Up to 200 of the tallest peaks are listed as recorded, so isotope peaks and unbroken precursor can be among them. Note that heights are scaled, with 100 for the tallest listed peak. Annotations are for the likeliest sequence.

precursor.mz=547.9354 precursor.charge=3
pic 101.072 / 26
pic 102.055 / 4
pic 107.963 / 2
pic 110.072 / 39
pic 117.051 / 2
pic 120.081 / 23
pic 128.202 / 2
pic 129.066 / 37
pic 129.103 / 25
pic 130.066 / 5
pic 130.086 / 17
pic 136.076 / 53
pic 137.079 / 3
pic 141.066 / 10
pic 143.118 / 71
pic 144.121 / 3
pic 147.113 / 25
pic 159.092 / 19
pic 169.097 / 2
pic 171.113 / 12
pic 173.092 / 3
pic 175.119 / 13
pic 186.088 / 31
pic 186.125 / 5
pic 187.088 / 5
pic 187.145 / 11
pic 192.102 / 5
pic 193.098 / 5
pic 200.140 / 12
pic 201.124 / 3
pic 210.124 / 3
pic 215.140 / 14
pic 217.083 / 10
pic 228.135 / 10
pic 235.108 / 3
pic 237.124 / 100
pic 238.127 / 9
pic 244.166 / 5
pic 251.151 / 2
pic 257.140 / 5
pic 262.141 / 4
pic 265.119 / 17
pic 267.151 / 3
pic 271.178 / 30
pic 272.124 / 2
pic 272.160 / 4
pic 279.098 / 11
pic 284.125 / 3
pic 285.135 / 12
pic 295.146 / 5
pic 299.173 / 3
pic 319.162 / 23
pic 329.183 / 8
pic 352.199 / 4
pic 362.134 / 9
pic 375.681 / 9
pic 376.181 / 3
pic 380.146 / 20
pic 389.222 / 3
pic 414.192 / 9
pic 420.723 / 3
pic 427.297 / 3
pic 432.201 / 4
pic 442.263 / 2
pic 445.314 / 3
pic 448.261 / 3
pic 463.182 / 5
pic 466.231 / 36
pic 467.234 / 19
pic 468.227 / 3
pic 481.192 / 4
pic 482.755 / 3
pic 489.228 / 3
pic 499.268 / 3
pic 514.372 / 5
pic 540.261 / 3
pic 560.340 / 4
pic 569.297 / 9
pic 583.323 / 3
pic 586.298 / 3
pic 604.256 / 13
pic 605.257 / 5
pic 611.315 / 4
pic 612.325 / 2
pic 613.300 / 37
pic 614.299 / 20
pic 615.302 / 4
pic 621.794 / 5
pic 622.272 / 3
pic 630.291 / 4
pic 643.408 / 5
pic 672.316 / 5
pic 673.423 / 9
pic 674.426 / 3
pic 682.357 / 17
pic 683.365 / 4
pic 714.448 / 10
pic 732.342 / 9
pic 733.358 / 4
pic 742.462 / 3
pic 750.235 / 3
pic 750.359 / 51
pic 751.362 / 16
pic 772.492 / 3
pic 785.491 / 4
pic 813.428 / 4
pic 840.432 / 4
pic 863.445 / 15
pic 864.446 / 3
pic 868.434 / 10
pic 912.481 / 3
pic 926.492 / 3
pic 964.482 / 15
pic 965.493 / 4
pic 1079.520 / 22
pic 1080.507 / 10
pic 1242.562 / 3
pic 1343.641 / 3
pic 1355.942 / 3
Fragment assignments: 237.124 -> int(TY-CO), 143.118 -> int(GI-CO), 136.076 -> immonium Y, 750.359 -> y6, 110.072 -> immonium H, 613.300 -> y5, 129.066 -> b2, 466.231 -> y4, 186.088 -> b3, 271.178 -> a4, 101.072 -> a2, 147.113 -> y1, 129.103 -> y1-H2O, 319.162 -> y3, 120.081 -> immonium F, 1079.520 -> y9, 614.299 -> y5 isotope, 380.146 -> int(TYD), 467.234 -> y4 isotope, 265.119 -> int(TY), 130.086 -> y1-NH3, 751.362 -> y6 isotope, 863.445 -> y7, 964.482 -> y8, 215.140 -> int(IT), 171.113 -> int(GI), 285.135 -> int(HF), 187.145 -> int(IT-CO), 279.098 -> int(YD), 217.083 -> int(DT), 228.135 -> int(GGI), 375.681 -> y6^2, 238.127 -> int(TY-CO) isotope, 732.342 -> y6-H2O, 362.134 -> int(TYD-H2O), 329.183 -> int(GGIT), 257.140 -> int(HF-CO), 295.146 -> int(FF), 621.794 -> y10^2, 672.316 -> y11^2, 481.192 -> int(TYDT), 965.493 -> y8 isotope, 352.199 -> int(TIH), 262.141 -> y2, 432.201 -> int(HFF), 272.160 -> int(GIT), 615.302 -> y5 2nd isotope, 137.079 -> immonium Y isotope, 540.261 -> y9^2, 376.181 -> y6^2 isotope, 267.151 -> int(FF-CO), 489.228 -> int(HFFG), 144.121 -> int(GI-CO) isotope, 299.173 -> b4, 499.268 -> int(TIHF), 482.755 -> y8^2, 864.446 -> y7 isotope, 1343.641 -> y11, 251.151 -> int(IH)
Leading candidate: AGGITYDTIHFFGDK [firm, 99%]
PTMs: none | Matched intensity: 76% | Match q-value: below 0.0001 | Protein: Phosphomannomutase (sec53, Q7SCR9) | Protein positions: 222-236 | Organism: Neurospora crassa | Neutral mass: 1640.784 Da | Order not fixed by the main ion series: A1-G2

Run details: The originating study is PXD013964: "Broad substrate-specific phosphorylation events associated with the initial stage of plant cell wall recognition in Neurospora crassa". Species of origin: Neurospora crassa. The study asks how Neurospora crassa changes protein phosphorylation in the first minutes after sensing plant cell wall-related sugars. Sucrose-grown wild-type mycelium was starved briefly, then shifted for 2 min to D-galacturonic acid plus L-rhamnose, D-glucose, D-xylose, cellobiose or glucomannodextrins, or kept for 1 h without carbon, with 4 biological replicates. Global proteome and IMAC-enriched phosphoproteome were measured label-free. Sample details: strain: FGSC 2489; genotype: wild type; medium: Vogel's salts, pre-grown on 2% sucrose; treatment: D-xylose; dose: 2 mM; time: 2 minute. Protease: trypsin. Mass spectrometer used: Q Exactive.